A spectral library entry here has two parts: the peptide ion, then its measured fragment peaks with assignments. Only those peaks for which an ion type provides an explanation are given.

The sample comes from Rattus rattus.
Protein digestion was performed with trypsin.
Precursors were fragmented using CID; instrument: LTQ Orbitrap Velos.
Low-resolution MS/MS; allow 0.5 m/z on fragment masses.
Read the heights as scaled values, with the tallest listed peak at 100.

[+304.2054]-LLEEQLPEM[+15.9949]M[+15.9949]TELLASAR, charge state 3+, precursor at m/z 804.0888
mz = 333.32 height = 9 label = y3+
mz = 404.34 height = 10 label = y4+
mz = 418.35 height = 4 label = b1+
mz = 517.36 height = 9 label = y5+
mz = 531.47 height = 5 label = b2+
mz = 578.10 height = 3 label = y10++
mz = 630.48 height = 9 label = y6+
mz = 660.54 height = 7 label = b3+
mz = 681.93 height = 10 label = y12-H2O++
mz = 691.25 height = 100 label = y12++
mz = 747.76 height = 14 label = y13++
mz = 759.61 height = 6 label = y7+
mz = 860.62 height = 5 label = y8+
mz = 861.50 height = 4 label = y8+ 13C
mz = 917.65 height = 30 label = b5+
mz = 918.64 height = 12 label = b5+ 13C
mz = 947.88 height = 14 label = b13++
mz = 1004.42 height = 15 label = b14++
mz = 1007.65 height = 3 label = y9+
mz = 1030.73 height = 81 label = b6+
mz = 1031.73 height = 45 label = b6+ 13C
mz = 1039.97 height = 24 label = b15++
mz = 1083.52 height = 8 label = b16++
mz = 1256.76 height = 3 label = b8+
mz = 1380.69 height = 10 label = y12+
Conf.: near certain

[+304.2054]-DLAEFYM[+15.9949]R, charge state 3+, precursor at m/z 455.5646
mz = 136.04 height = 2 label = immonium Y
mz = 175.10 height = 7 label = y1+
mz = 243.20 height = 4 label = y3++
mz = 267.26 height = 8 label = b2++
mz = 302.81 height = 48 label = b3++
mz = 316.85 height = 47 label = y4++
mz = 322.23 height = 22 label = y2+
mz = 367.35 height = 36 label = b4++
mz = 381.44 height = 29 label = y5++
mz = 416.90 height = 20 label = y6++
mz = 420.30 height = 27 label = b1+
mz = 421.25 height = 5 label = b1+ 13C
mz = 473.46 height = 6 label = y7++
mz = 485.23 height = 97 label = y3+
mz = 486.22 height = 18 label = y3+ 13C
mz = 522.38 height = 7 label = b6++
mz = 533.31 height = 100 label = b2+
mz = 534.30 height = 15 label = b2+ 13C
mz = 586.39 height = 4 label = b3-H2O+
mz = 595.94 height = 12 label = b7++
mz = 604.37 height = 75 label = b3+
mz = 605.37 height = 16 label = b3+ 13C
mz = 632.29 height = 98 label = y4+
mz = 633.28 height = 28 label = y4+ 13C
mz = 733.46 height = 80 label = b4+
mz = 734.43 height = 17 label = b4+ 13C
mz = 743.33 height = 6 label = y5-H2O+
mz = 744.37 height = 3 label = y5-H2O+ 13C
mz = 761.38 height = 45 label = y5+
mz = 762.39 height = 17 label = y5+ 13C
mz = 832.35 height = 3 label = y6+
mz = 880.49 height = 11 label = b5+
mz = 881.56 height = 2 label = b5+ 13C
Conf.: near certain

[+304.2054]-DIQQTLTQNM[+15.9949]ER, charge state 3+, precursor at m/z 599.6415
mz = 304.32 height = 9 label = y2+
mz = 397.94 height = 15 label = y6++
mz = 420.32 height = 34 label = b1+
mz = 451.37 height = 19 label = y3+
mz = 493.53 height = 69 label = b6-H2O++
mz = 502.41 height = 14 label = b6++
mz = 533.34 height = 35 label = b2+
mz = 534.40 height = 12 label = b2+ 13C
mz = 565.18 height = 47 label = y4+
mz = 661.44 height = 46 label = b3+
mz = 662.44 height = 10 label = b3+ 13C
mz = 674.07 height = 10 label = b9++
mz = 693.37 height = 37 label = y5+
mz = 694.42 height = 15 label = y5+ 13C
mz = 747.62 height = 26 label = b10++
mz = 789.52 height = 22 label = b4+
mz = 794.41 height = 100 label = y6+
mz = 795.40 height = 39 label = y6+ 13C
mz = 872.51 height = 20 label = b5-H2O+
mz = 890.54 height = 25 label = b5+
mz = 891.62 height = 13 label = b5+ 13C
mz = 1003.69 height = 13 label = b6+
Conf.: near certain

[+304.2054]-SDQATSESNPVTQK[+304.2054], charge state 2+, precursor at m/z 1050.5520
mz = 392.28 height = 11 label = b1+
mz = 451.39 height = 32 label = y1+
mz = 507.35 height = 83 label = b2+
mz = 508.31 height = 12 label = b2+ 13C
mz = 562.38 height = 8 label = y2-NH3+
mz = 579.39 height = 9 label = y2+
mz = 635.48 height = 33 label = b3+
mz = 680.49 height = 46 label = y3+
mz = 706.38 height = 30 label = b4+
mz = 789.51 height = 32 label = b5-H2O+
mz = 807.50 height = 16 label = b5+
mz = 876.60 height = 98 label = y5+
mz = 877.70 height = 25 label = y5+ 13C
mz = 894.59 height = 17 label = b6+
mz = 990.73 height = 24 label = y6+
mz = 1023.56 height = 54 label = b7+
mz = 1024.54 height = 10 label = b7+ 13C
mz = 1077.76 height = 48 label = y7+
mz = 1078.79 height = 19 label = y7+ 13C
mz = 1092.60 height = 15 label = b8-H2O+
mz = 1110.61 height = 16 label = b8+
mz = 1206.64 height = 41 label = y8+
mz = 1224.52 height = 100 label = b9+
mz = 1225.56 height = 44 label = b9+ 13C
mz = 1293.77 height = 30 label = y9+
mz = 1394.78 height = 25 label = y10+
mz = 1395.82 height = 18 label = y10+ 13C
mz = 1402.72 height = 10 label = b11-H2O+
mz = 1420.76 height = 32 label = b11+
mz = 1421.85 height = 13 label = b11+ 13C
mz = 1465.81 height = 12 label = y11+
mz = 1503.79 height = 13 label = b12-H2O+
mz = 1504.74 height = 17 label = b12-NH3+
mz = 1521.89 height = 11 label = b12+
mz = 1593.80 height = 39 label = y12+
mz = 1594.79 height = 13 label = y12+ 13C
mz = 1649.82 height = 29 label = b13+
mz = 1650.74 height = 11 label = b13+ 13C
Conf.: near certain